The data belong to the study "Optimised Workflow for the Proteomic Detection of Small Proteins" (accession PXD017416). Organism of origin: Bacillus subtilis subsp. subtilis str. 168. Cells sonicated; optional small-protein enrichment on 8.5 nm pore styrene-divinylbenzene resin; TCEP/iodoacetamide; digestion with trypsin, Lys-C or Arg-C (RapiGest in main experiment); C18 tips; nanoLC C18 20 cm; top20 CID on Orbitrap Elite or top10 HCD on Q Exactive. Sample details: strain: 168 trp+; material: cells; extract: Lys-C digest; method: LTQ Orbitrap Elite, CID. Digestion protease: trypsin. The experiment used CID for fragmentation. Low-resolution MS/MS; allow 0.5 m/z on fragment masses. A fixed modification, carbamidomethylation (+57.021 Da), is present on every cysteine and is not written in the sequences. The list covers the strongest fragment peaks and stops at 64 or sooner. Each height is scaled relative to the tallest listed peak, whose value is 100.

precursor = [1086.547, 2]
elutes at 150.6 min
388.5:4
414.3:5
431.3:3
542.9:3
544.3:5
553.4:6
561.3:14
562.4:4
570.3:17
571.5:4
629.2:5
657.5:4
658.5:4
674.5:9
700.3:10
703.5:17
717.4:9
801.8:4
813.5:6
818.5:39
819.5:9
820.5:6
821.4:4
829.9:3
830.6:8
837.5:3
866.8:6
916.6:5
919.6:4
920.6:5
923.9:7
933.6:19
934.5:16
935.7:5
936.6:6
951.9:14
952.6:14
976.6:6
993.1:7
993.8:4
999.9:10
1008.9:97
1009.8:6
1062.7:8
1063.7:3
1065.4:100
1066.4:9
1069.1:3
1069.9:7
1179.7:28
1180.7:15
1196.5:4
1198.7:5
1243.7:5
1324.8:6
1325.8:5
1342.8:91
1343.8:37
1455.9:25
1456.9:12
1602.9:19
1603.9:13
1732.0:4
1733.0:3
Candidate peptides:
1) [Carbamyl]-IIGNEFIYVFDDEADKLK	0.75
2) another sequence or form	0.25
Precursor neutral mass: 2171.079 Da
Labelled peaks:
1008.9 y17^2
1342.8 y11
818.5 y7
1343.8 y11+i
1179.7 y10
1455.9 y12
1602.9 y13
933.6 y8
570.3 b5
703.5 y6
1180.7 y10+i
951.9 y16^2
1603.9 y13+i
1456.9 y12+i
700.3 b6-17
717.4 b6
819.5 y7+i
1062.7 y9-18
830.6 b7
813.5 b7-17
553.4 b5-17
976.6 b8-17
1324.8 y11-18
916.6 y8-17
571.5 b5+i
1732.0 y14
388.5 y3
1733.0 y14+i